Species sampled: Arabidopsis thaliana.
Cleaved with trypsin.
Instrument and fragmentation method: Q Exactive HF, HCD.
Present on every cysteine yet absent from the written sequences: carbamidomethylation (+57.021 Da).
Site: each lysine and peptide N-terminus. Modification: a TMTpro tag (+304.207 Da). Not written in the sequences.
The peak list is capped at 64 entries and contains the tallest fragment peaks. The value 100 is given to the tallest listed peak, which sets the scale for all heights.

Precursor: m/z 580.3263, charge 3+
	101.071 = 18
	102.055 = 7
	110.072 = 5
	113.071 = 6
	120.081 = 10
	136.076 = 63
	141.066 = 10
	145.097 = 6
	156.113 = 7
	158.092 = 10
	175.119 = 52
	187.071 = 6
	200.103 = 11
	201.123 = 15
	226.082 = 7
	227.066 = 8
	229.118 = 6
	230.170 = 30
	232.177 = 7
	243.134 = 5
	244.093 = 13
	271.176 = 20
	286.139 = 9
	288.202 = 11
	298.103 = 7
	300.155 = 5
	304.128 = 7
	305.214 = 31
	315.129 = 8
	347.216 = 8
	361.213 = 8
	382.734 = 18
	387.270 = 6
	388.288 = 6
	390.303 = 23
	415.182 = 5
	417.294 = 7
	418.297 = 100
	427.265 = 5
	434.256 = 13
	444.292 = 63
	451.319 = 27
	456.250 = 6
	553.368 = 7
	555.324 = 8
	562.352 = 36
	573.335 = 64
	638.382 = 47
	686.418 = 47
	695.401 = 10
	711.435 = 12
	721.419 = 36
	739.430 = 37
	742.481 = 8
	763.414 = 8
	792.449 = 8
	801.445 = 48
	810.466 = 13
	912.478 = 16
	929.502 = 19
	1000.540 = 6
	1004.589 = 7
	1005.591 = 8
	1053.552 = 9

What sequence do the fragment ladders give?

Precursor (3+) at m/z 580.3263: neutral mass 1737.957 Da.

y series from the C-terminal end, starting value H2O + H+ (19.018):
y1 175.119: +156.101 = R
y2 288.202: +113.083 = L/I
y3 387.270: +99.068 = V
y4 444.292: +57.022 = G
y5 573.335: +129.043 = E
y6 686.418: +113.083 = L/I
y7 801.445: +115.027 = D
y8 929.502: +128.057 = Q
y9 1000.540: +71.038 = A
From the last y ion to the whole peptide (MH+): 738.42 = unidentified residues

Here is the b series, read from the N-terminus and starting from a proton (1.007):
b1 418.297: +417.290 = L/I with the terminal +304.21
b3 638.382: +220.085 = a gap consistent with G + Y
b4 739.430: +101.048 = T
b5 810.466: +71.036 = A
b7 1053.552: +243.086 = a gap consistent with D + Q, or E + N, or G + W

Reading, N- to C-terminus: L(220.085 Da)TAQDLEGVLR (unresolved stretches are given as masses). Each L may be isoleucine.

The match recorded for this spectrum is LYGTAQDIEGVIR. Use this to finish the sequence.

The gap of 220.085 is YG, calculated 220.085.
Peptide mass: 1737.959 Da (calculated).

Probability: 99%
Ion assignments: 101.071 is immonium Q, 102.055 is immonium E, 136.076 is immonium Y, 158.092 is y1-NH3, 175.119 is y1, 187.071 is int(EG), 200.103 is int(AQ), 201.123 is int(DI-CO), 229.118 is int(DI), 243.134 is int(IE), 244.093 is int(QD), 271.176 is y2-NH3, 286.139 is int(EGV), 288.202 is y2, 300.155 is int(IEG), 305.214 is whole tag, 315.129 is int(AQD), 387.270 is y3, 390.303 is a1, 415.182 is int(DIEG), 418.297 is b1, 427.265 is y4-NH3, 444.292 is y4, 456.250 is y8-H2O++, 553.368 is a2, 555.324 is y5-H2O, 573.335 is y5, 638.382 is b3, 686.418 is y6, 711.435 is a4, 721.419 is b4-H2O, 739.430 is b4, 792.449 is b5-H2O, 801.445 is y7, 810.466 is b5, 912.478 is y8-NH3, 929.502 is y8, 1000.540 is y9, 1053.552 is b7